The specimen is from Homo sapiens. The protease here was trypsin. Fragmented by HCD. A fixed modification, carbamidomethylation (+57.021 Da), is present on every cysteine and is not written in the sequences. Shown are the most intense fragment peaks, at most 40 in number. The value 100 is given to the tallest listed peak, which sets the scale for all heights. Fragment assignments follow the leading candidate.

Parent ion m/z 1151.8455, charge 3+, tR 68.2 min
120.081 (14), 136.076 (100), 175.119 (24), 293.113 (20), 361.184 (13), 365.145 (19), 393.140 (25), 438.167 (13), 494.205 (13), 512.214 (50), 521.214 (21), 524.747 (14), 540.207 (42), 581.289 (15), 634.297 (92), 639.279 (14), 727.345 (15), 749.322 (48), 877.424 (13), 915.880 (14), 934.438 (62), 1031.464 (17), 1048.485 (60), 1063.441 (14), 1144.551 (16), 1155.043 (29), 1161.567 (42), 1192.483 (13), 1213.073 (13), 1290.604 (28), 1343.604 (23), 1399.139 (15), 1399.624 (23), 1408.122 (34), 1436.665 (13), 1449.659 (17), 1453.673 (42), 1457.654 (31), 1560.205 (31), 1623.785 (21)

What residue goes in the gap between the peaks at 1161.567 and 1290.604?
Between the peaks lies a gap of 129.037, matching glutamate (E), for which the residue mass is 129.043.

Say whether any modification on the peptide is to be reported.
Yes, the peptide is modified: deamidation on N1.

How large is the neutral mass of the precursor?
Taking the proton mass 1.00728 off the m/z and then multiplying by 3 gives 3452.515 Da.

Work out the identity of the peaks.
120.08 -> imm(F) | 136.08 -> imm(Y) | 175.12 -> y1 | 293.11 -> int YE | 361.18 -> y3 | 365.15 -> a4 | 393.14 -> b4 | 512.21 -> a5 | 521.21 -> y4 | 524.75 -> y9(2+) | 540.21 -> b5 | 581.29 -> y10(2+) | 634.30 -> y5 | 639.28 -> b6 | 727.35 -> y12(2+) | 749.32 -> y6 | 877.42 -> y7 | 915.88 -> b16(2+) | 934.44 -> y8 | 1031.46 -> y9-NH3 | 1048.49 -> y9 | 1144.55 -> y10-NH3 | 1155.04 -> y20(2+) | 1161.57 -> y10 | 1290.60 -> y11 | 1343.60 -> y23(2+) | 1399.14 -> y24-H2O(2+) | 1399.62 -> y24-NH3(2+) | 1408.12 -> y24(2+) | 1436.67 -> y12-NH3 | 1453.67 -> y12 | 1457.65 -> y25(2+) | 1623.79 -> y14

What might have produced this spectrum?
* N(deam)GYGFVEFDDLRDADDAVYELNGKDLCGER: very high, 99%

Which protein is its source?
Serine/arginine-rich splicing factor 4 (SRSF4, Q08170), residues 35 to 64.

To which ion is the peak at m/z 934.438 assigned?
m/z: 934.438 | Ion: y8 | Description: the last 8 residues (GKDLCGER), charge 1+

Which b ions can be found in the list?
b4, b5, b6 and b16.